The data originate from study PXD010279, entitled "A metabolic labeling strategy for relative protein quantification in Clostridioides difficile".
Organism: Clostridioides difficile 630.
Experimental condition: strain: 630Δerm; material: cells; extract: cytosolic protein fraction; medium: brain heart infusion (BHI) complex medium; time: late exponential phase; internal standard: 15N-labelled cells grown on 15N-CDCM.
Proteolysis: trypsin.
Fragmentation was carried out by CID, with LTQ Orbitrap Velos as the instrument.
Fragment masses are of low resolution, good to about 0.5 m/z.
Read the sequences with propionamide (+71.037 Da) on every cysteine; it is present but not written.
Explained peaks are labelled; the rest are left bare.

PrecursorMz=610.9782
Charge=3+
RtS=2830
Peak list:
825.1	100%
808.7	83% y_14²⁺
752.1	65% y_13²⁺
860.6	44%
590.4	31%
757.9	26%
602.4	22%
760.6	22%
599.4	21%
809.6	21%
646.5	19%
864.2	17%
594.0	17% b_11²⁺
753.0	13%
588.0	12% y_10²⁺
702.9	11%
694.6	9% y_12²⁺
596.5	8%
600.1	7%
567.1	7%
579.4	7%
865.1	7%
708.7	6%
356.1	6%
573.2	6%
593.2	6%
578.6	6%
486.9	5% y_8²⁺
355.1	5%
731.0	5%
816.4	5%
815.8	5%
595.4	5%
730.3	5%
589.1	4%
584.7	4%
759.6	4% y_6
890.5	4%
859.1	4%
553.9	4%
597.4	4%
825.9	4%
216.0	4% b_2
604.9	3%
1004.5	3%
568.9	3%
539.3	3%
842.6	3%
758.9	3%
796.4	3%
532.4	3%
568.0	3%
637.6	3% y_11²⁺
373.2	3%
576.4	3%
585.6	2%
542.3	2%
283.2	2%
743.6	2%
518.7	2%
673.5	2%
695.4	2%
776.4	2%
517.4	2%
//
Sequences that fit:
1. NTLDNVSDNVNEQLKK [near certain, 99%]
Theoretical neutral mass: 1829.9119 Da | Cleavages seen: 8 of 15 | Precursor neutral mass: 1829.913 Da